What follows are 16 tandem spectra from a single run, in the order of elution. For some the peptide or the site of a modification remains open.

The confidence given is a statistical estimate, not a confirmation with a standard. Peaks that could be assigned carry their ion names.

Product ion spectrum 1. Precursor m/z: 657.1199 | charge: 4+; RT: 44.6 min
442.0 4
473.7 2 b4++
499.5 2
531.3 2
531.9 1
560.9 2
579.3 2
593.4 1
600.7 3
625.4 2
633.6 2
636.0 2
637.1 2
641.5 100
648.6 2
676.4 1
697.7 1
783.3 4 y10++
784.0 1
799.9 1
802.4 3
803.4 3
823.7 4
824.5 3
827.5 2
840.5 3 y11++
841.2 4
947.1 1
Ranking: {"[TMT6plex]-M[Oxidation]K[TMT6plex]PDDSK[TMT6plex]PPVYGAC[Carbamidomethyl]K[TMT6plex]": 0.65}

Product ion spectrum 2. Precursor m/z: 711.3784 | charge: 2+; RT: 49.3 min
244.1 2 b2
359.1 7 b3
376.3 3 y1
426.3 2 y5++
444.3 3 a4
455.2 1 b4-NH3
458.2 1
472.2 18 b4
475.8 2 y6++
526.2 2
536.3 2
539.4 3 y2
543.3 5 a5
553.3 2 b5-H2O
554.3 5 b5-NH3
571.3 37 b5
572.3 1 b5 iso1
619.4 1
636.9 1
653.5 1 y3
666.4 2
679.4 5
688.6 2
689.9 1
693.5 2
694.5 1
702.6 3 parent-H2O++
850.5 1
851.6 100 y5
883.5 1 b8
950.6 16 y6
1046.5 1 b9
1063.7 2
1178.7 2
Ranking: {"NEDIVPTNYK[TMT6plex]": 0.99}
Modifications: a TMT 6/10/11-plex tag on K10
Molecular formula: C60[13C]4H101N14[15N]O21

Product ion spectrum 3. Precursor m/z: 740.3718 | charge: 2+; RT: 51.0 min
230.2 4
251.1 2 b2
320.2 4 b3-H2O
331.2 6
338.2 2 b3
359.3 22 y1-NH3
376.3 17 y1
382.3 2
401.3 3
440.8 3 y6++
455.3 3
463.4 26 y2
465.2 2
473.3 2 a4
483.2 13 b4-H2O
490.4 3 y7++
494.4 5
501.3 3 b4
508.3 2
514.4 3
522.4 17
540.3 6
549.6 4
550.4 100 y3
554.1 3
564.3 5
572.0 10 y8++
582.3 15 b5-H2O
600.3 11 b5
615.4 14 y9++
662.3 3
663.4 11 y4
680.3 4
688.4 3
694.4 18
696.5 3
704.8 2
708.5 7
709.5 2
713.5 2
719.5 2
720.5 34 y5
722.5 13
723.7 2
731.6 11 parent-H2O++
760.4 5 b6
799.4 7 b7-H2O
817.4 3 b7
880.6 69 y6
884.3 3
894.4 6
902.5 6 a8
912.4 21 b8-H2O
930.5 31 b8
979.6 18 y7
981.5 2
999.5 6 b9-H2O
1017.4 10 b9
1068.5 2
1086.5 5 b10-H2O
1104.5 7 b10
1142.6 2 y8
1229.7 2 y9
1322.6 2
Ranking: {"SYSYVC[Carbamidomethyl]GISSK[TMT6plex]": 0.99}
Modifications: carbamidomethylation on C6 and a TMT 6/10/11-plex tag on K11
Molecular formula: C62[13C]4H103N14[15N]O21S

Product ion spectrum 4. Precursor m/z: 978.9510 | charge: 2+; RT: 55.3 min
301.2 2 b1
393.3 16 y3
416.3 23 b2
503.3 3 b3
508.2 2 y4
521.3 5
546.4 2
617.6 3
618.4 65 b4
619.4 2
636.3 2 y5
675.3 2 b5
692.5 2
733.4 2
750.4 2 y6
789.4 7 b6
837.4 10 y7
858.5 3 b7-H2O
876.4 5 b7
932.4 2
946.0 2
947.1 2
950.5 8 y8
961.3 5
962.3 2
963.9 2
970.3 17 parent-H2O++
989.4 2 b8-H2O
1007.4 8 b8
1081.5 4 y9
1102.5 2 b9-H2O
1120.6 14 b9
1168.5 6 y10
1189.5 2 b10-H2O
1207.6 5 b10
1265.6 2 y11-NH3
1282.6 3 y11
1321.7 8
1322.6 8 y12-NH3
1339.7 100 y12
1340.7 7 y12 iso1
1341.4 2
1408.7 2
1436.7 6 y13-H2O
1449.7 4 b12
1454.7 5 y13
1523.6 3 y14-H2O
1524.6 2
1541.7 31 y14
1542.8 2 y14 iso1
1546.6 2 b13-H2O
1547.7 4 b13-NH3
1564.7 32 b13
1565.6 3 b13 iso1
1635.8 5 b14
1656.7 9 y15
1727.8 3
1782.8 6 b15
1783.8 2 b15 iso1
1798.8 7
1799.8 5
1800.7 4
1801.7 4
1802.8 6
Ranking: {"[TMT6plex]-ADSN[Deamidated]GNSMLSNQDAFR": 0.98}
Modifications: a TMT 6/10/11-plex tag on the N-terminus and deamidation on N4
Molecular formula: C76[13C]4H126N23[15N]O31S

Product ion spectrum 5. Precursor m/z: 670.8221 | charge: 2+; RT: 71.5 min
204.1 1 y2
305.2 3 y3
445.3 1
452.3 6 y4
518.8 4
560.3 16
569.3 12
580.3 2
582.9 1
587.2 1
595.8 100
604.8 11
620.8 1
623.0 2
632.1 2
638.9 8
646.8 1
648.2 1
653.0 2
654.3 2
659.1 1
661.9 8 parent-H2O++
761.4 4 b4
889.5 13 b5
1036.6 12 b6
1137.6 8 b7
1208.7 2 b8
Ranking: {"[TMT6plex]-EEC[Carbamidomethyl]LQFTAN": 0.99}
Modifications: a TMT 6/10/11-plex tag on the N-terminus and carbamidomethylation on C3
Molecular formula: C54[13C]4H90N13[15N]O20S

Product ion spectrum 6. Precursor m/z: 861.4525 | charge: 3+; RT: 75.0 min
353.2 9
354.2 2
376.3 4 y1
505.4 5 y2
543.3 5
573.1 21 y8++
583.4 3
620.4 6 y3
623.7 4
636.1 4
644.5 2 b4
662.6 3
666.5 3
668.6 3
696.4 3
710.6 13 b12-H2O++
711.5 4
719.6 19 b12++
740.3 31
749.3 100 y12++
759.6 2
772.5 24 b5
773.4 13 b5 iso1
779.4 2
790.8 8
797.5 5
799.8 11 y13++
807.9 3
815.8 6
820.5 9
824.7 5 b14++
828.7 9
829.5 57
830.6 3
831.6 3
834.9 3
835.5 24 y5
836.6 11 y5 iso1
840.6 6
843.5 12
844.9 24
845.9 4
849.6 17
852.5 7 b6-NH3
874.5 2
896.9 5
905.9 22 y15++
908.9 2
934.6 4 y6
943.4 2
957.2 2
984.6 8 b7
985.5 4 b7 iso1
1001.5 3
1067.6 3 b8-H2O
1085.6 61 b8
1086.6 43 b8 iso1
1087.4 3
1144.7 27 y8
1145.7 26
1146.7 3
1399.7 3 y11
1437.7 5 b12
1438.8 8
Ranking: {"[TMT6plex]-TPESQPDTPPGTPLVSQDEK[TMT6plex] picked at isotope +1": 0.99}
Modifications: a TMT 6/10/11-plex tag on the N-terminus and a TMT 6/10/11-plex tag on K20
Molecular formula: C106[13C]8H183N25[15N]2O40

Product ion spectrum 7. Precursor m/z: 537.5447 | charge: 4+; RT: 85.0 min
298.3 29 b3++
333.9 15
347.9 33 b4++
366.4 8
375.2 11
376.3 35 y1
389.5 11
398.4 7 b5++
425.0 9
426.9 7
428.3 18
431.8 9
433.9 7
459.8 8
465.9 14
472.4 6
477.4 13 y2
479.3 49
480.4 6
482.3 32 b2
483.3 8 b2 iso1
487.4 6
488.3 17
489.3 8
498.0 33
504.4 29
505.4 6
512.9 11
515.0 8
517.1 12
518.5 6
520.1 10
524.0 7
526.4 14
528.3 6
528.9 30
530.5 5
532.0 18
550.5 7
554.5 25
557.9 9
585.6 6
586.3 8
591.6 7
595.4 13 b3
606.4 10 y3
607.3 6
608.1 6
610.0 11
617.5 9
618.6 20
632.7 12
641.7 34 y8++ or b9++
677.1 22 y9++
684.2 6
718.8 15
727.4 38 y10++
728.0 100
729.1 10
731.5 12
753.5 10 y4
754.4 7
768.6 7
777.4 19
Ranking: {"[TMT6plex]-DHLVTAYN[Deamidated]HLFETK[TMT6plex]": 0.90}
Modifications: a TMT 6/10/11-plex tag on the N-terminus, deamidation on N8 and a TMT 6/10/11-plex tag on K14
Molecular formula: C93[13C]8H153N21[15N]2O28

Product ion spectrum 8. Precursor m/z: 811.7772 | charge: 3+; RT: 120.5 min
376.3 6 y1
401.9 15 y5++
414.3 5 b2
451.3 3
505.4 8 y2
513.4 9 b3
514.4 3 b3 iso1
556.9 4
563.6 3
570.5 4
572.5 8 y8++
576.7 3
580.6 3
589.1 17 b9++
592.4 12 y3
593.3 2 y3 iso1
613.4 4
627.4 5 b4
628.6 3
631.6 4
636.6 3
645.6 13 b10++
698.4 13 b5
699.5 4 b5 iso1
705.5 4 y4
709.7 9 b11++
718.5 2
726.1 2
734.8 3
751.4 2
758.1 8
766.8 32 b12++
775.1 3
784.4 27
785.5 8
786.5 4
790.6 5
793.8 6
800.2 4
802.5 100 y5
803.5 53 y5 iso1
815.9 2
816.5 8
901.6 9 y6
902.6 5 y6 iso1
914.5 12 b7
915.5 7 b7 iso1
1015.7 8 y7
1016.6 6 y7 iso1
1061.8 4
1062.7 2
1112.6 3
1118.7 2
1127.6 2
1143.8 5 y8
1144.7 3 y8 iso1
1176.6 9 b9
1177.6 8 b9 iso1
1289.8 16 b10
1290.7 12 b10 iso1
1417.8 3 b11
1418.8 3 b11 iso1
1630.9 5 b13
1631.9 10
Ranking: {"[TMT6plex]-AIVNASEM[Oxidation]DIQNVPLSEK[TMT6plex] picked at isotope +1": 0.98}
Modifications: a TMT 6/10/11-plex tag on the N-terminus, oxidation on M8 and a TMT 6/10/11-plex tag on K18
Molecular formula: C99[13C]8H180N24[15N]2O35S

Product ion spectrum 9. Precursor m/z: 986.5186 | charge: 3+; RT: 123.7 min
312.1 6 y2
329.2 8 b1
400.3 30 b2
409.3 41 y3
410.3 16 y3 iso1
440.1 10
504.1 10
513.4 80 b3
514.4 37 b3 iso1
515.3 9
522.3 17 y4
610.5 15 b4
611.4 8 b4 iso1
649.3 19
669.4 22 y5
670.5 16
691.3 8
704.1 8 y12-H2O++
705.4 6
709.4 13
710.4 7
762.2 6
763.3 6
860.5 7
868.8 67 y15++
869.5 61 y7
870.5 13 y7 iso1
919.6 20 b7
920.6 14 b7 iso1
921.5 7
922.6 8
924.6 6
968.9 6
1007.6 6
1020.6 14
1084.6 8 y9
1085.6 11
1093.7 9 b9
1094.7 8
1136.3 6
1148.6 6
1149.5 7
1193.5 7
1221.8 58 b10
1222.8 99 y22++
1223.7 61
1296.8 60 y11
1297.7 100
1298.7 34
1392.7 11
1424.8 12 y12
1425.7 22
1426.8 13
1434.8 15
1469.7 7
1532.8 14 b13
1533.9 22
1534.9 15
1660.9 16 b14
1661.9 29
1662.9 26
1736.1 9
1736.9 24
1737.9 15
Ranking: {"[TMT6plex]-VALPPPDSSQPDVQPDSQTVFLPHR picked at isotope +1": 0.95}
Modifications: a TMT 6/10/11-plex tag on the N-terminus
Molecular formula: C129[13C]4H207N34[15N]O41

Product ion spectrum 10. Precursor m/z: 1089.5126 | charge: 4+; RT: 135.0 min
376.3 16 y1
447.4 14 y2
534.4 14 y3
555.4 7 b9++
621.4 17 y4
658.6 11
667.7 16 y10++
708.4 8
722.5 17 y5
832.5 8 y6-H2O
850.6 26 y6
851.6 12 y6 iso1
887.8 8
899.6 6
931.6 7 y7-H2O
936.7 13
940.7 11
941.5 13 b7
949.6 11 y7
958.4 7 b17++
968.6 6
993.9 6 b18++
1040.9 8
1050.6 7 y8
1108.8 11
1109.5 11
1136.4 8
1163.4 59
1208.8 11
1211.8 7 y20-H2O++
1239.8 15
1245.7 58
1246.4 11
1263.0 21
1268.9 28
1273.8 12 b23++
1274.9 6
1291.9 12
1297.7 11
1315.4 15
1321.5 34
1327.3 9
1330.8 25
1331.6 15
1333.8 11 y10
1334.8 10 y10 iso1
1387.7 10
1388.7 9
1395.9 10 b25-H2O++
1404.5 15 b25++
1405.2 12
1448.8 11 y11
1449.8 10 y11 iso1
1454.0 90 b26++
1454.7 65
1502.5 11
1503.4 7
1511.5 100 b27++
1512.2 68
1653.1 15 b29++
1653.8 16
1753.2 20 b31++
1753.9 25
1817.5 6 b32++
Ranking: {"[TMT6plex]-ADC[Carbamidomethyl]PPGNPAPTSN[Deamidated]HGPDATEAEEDFVDPWTVQTSSAK[TMT6plex]": 0.75, "[TMT6plex]-ADC[Carbamidomethyl]PPGNPAPTSNHGPDATEAEEDFVDPWTVQTSSAK[TMT6plex] picked at isotope +1": 0.05}

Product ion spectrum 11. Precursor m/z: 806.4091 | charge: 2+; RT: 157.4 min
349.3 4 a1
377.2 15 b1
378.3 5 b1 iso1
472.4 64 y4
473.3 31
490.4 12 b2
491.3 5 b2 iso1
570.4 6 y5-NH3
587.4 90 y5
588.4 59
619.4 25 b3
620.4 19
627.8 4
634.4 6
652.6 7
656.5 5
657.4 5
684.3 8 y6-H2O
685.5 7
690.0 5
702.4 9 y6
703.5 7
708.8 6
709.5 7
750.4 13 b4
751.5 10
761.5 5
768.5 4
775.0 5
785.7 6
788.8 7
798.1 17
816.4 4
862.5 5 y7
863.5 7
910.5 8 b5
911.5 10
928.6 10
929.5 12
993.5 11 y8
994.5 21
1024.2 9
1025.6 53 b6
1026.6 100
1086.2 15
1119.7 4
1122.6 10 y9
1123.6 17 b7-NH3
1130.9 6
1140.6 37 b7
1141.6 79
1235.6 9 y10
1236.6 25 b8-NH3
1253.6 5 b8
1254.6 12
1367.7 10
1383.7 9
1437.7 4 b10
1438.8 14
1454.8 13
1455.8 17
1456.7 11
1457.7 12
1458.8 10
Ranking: {"[TMT6plex]-FLEMC[Carbamidomethyl]N[Deamidated]DLLAR": 0.99}
Modifications: a TMT 6/10/11-plex tag on the N-terminus, carbamidomethylation on C5 and deamidation on N6
Molecular formula: C67[13C]4H115N16[15N]O21S2

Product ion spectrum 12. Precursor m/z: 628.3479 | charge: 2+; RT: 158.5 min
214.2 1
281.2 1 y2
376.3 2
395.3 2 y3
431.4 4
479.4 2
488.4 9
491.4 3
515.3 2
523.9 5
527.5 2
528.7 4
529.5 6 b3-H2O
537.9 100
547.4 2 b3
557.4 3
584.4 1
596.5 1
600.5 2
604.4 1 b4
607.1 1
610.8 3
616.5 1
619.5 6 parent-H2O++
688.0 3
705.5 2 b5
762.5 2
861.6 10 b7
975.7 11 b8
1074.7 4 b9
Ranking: {"[TMT6plex]-LGFGTGVNVY": 0.99}
Modifications: a TMT 6/10/11-plex tag on the N-terminus
Molecular formula: C56[13C]4H91N12[15N]O16

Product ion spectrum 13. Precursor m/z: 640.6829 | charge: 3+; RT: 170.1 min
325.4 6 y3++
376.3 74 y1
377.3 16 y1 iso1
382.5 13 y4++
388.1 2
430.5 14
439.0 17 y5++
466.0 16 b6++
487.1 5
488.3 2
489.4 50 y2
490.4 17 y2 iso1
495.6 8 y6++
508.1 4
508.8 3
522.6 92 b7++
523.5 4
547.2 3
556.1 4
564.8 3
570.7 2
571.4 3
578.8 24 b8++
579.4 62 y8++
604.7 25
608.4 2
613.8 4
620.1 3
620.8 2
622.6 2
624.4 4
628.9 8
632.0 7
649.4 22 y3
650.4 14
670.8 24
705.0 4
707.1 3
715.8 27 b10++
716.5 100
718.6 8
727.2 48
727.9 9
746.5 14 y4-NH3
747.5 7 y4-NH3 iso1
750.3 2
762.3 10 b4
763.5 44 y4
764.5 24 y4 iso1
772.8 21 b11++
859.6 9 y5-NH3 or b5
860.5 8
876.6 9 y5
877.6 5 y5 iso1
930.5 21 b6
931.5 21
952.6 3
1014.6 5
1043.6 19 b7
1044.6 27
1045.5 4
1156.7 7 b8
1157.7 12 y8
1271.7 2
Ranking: {"[TMT6plex]-WC[Carbamidomethyl]ADPALLNC[Carbamidomethyl]LK[TMT6plex] picked at isotope +1": 0.99}
Modifications: a TMT 6/10/11-plex tag on the N-terminus, carbamidomethylation on C2, carbamidomethylation on C10 and a TMT 6/10/11-plex tag on K12
Molecular formula: C80[13C]8H141N19[15N]2O22S2

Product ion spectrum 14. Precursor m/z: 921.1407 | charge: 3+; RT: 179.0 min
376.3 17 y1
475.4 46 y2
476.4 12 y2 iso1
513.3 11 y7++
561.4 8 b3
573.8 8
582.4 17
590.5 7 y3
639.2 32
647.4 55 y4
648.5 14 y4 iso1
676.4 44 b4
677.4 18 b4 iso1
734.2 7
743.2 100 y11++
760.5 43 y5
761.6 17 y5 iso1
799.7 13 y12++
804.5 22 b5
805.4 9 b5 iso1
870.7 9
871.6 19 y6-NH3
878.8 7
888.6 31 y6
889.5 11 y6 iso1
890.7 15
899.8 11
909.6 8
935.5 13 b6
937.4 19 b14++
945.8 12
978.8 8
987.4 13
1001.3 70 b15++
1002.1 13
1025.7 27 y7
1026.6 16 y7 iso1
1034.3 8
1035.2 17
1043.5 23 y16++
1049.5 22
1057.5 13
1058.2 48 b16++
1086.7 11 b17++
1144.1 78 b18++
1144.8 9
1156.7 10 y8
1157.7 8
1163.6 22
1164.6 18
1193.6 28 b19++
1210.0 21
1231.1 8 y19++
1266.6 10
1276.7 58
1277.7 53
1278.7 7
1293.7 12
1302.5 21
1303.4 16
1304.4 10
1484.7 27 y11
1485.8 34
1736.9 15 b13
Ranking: {"[TMT6plex]-AFLDQMNN[Deamidated]LPC[Carbamidomethyl]AMHQIGDVK[TMT6plex]": 0.80}

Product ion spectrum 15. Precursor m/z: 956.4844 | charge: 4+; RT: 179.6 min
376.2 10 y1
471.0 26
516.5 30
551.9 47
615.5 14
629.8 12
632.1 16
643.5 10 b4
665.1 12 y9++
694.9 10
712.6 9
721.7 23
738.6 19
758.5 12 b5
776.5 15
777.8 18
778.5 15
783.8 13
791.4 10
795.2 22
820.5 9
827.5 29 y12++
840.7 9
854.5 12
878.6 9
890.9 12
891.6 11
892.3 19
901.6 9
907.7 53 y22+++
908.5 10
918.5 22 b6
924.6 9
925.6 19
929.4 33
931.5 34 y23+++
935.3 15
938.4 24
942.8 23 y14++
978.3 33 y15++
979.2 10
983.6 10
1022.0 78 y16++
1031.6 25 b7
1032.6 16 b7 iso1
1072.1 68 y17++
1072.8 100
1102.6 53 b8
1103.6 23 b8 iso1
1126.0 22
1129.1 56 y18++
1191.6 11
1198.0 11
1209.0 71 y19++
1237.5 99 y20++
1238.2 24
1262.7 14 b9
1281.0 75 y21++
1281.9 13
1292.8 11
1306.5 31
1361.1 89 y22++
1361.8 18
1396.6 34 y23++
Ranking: {"[TMT6plex]-VSLNDC[Carbamidomethyl]LAC[Carbamidomethyl]SGC[Carbamidomethyl]ITSAETVLITQQSHEELK[TMT6plex] picked at isotope +1": 0.70, "[TMT6plex]-VSLNDC[Carbamidomethyl]LAC[Carbamidomethyl]SGC[Carbamidomethyl]ITSAETVLITQQ[Deamidated]SHEELK[TMT6plex]": 0.20, "[TMT6plex]-VSLNDC[Carbamidomethyl]LAC[Carbamidomethyl]SGC[Carbamidomethyl]ITSAETVLITQ[Deamidated]QSHEELK[TMT6plex]": 0.10}

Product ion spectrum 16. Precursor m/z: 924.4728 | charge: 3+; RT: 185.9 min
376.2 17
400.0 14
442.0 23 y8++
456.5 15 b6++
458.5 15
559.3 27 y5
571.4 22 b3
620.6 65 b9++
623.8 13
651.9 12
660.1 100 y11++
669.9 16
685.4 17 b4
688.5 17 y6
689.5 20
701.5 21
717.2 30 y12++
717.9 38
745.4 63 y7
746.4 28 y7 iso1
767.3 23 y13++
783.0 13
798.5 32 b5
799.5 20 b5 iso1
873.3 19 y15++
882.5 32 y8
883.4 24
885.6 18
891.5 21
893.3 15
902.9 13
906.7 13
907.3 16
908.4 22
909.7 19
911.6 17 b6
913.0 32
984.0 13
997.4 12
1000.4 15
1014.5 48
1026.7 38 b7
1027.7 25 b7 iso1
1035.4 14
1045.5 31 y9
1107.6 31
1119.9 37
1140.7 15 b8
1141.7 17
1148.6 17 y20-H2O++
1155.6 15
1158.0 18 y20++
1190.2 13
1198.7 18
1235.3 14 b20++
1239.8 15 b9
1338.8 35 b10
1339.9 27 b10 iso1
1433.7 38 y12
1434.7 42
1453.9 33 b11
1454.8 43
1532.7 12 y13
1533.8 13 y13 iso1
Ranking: {"[TMT6plex]-LDINLLDNVVN[Deamidated]C[Carbamidomethyl]LYHGEGAQQR": 0.98}
Modifications: a TMT 6/10/11-plex tag on the N-terminus, deamidation on N11 and carbamidomethylation on C12
Molecular formula: C116[13C]4H192N33[15N]O39S

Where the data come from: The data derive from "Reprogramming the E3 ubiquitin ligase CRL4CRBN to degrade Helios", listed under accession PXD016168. Source organism: Homo sapiens. Sample conditions: run type: fraction series; strain: Jurkat; material: cells; health: T-cell acute lymphoblastic leukemia cell line; time: 4 hours; tmt channels: vehicle (DMSO) x3, ALV1 1 µM, ALV2 1 µM; fraction: 8. The proteins had been digested by trypsin. Mass spectrometer: Orbitrap Fusion Lumos. Fragmentation method: CID. Low-resolution MS/MS; allow 0.5 m/z on fragment masses.